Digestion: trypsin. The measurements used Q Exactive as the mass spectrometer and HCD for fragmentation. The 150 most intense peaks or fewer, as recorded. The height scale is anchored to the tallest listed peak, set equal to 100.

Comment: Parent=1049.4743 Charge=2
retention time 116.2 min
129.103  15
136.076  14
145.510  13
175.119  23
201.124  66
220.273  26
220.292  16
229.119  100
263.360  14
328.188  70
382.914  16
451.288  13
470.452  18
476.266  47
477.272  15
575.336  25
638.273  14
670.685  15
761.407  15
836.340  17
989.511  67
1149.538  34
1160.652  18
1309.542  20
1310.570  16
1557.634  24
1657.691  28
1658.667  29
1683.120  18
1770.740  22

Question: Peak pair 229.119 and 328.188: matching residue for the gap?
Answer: Gap: 99.069 | Match: valine (V) | Residue mass: 99.068

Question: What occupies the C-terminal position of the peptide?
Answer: Arginine (R).

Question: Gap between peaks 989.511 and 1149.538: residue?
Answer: The two peaks differ by 160.027; this matches cysteine (C) with carbamidomethylation, residue mass 160.031.

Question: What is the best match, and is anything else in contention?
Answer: DLVITSC(cam)C(cam)C(cam)PMWVGMLR (prob. 0.99)

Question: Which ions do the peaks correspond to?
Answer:
y1 175.119
y4 476.266
y5 575.336
y6 761.407
y8 989.511
y9 1149.538
y13 1657.691
b2 229.119
b3 328.188
a2 201.124
y4 isotope 477.272